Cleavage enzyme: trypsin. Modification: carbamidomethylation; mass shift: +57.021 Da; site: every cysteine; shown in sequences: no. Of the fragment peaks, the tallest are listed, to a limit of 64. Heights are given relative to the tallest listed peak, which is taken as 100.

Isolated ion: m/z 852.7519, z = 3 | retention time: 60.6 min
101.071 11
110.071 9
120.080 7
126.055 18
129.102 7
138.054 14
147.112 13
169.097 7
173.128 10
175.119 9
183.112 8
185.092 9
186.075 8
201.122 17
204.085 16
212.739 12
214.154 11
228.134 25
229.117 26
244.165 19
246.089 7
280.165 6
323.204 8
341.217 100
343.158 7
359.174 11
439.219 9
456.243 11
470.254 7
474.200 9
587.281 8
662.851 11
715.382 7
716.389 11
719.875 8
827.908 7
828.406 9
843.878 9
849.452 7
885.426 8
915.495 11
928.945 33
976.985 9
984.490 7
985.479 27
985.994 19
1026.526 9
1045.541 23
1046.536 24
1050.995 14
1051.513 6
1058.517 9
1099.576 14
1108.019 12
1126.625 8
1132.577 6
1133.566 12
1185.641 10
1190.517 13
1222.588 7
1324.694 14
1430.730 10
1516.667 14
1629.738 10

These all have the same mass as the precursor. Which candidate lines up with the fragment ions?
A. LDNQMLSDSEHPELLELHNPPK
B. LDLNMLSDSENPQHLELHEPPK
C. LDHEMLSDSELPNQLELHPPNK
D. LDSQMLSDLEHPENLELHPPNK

Selected: B, LDLNMLSDSENPQHLELHEPPK. Matched b and y ions per candidate: 7 for A, 18 for B, 4 for C and 4 for D.

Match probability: 0.99
What each peak is: 101.071: imm(Q), 110.071: imm(H), 129.102: y1-H2O, 147.112: y1, 201.122: a2, 228.134: int LN, 229.117: b2, 244.165: y2, 246.089: int NM, 323.204: y3-H2O, 341.217: y3, 343.158: int DLN, 359.174: int LNM, 439.219: b4-NH3, 456.243: b4, 470.254: y4, 474.200: int DLNM, 587.281: b5, 662.851: y11++, 719.875: y12++, 827.908: y14++, 828.406: y14++ isotope, 849.452: y7, 885.426: y15++, 928.945: y16++, 985.479: y17++, 985.994: y17++ isotope, 1050.995: y18++, 1051.513: y18++ isotope, 1099.576: y9, 1108.019: y19++, 1324.694: y11